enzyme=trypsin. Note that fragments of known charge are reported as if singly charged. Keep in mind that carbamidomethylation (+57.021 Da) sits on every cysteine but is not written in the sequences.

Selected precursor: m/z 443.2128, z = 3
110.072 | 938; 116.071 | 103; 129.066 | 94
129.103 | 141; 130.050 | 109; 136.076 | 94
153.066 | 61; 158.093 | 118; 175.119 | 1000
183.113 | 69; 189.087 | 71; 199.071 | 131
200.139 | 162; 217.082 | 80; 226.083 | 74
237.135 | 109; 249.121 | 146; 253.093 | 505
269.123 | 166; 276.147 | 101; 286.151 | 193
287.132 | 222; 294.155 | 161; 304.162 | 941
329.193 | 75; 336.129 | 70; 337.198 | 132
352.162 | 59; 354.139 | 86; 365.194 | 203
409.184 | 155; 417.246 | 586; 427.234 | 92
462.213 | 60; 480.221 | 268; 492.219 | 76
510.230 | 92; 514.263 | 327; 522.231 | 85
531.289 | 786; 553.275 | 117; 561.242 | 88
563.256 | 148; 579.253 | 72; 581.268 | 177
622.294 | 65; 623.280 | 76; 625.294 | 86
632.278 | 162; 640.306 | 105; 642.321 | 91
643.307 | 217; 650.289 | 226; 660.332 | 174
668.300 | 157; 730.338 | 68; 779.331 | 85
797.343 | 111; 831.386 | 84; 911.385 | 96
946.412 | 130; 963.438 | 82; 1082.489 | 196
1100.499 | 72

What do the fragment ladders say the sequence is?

The precursor ion (m/z 443.2128, charge 3+) has a neutral mass of 1326.617 Da.

y series (read from the C-terminus; start 19.018, water plus a proton):
y1 175.119: +156.101 = R
y2 304.162: +129.043 = E
y3 417.246: +113.084 = L/I
y4 531.289: +114.043 = N
y5 660.332: +129.043 = E
y(n) 963.438: +303.106 = a gap that this step does not resolve
y(n) 1100.499: +137.061 = H
Intact peptide (MH+) less the final y ion: 227.12 = a gap that may be A + R, or L/I + N, or Q + V (this step gives no order)

Reading from the N-terminal end, the b series starts at a proton (1.007):
b(n) 129.066: +128.059 = a gap that may be Q, or A + G (this step gives no order)
b(n) 365.194: +236.128 = a gap that may be H + V (this step gives no order)
b(n) 480.221: +115.027 = D
b(n) 581.268: +101.047 = T
b(n) 668.300: +87.032 = S
b(n) 797.343: +129.043 = E
b(n) 911.385: +114.042 = N
From the final b ion to the whole peptide (MH+ minus water): 398.23 = a gap that this step does not resolve

Joining the ladders at b 129.066 and y 1100.499: 99.07 = V

From these steps alone: {128.059}VHDTSENLER. Each L may be isoleucine.

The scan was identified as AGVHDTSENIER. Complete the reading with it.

- AG: calculated 128.059, observed 128.059
The peptide's calculated mass is 1326.616 Da.

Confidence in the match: 85%
Runners-up: AGVHDTSENLER (15%)
Ion assignments (top candidate): 175.12: y1 | 304.16: y2 | 417.25: y3 | 531.29: y4 | 660.33: y5 | 963.44: y8 | 1100.50: y9 | 129.07: b2 | 365.19: b4 | 480.22: b5 | 581.27: b6 | 668.30: b7 | 797.34: b8 | 911.39: b9 | 158.09: y1-NH3 | 286.15: y2-H2O | 287.13: y2-NH3 | 514.26: y4-NH3 | 642.32: y5-H2O | 643.31: y5-NH3 | 730.34: y6-NH3 | 831.39: y7-NH3 | 946.41: y8-NH3 | 1082.49: y9-H2O | 462.21: b5-H2O | 563.26: b6-H2O | 650.29: b7-H2O | 779.33: b8-H2O | 200.14: a3 | 337.20: a4 | 553.28: a6 | 640.31: a7 | 189.09: internal TS | 199.07: internal DT-H2O | 217.08: internal DT | 237.14: internal VH | 253.09: internal HD | 294.16: internal GVH | 336.13: internal HDT-H2O | 352.16: internal VHD | 354.14: internal HDT | 409.18: internal GVHD | 110.07: imm. H